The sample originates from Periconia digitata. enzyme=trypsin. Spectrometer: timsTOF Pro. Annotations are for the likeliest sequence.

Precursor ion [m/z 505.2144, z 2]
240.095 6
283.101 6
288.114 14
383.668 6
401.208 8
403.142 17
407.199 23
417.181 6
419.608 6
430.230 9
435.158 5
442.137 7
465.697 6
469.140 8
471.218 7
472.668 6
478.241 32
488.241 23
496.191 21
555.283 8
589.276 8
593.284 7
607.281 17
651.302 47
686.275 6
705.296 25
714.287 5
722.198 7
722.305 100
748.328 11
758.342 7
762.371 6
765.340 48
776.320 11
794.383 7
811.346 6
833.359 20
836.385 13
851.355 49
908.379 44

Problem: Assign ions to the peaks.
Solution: y6 (722.305); y7 (851.355); y8 (908.379); y4 (478.241); y6-NH3 (705.296); y3 (407.199); y7-H2O (833.359); y5 (607.281); b4 (403.142); b3 (288.114); y5-H2O (589.276); b7-H2O (686.275); y7-H2O 2+ (417.181)

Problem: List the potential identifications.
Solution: TGEDEATMR (firm)
Probable second peptide in the scan: GDANYSPER, 2+, precursor 504.72. Ions: y3 (401.208); y4 (488.241); y5 (651.302); y6 (765.340); y7 (836.385)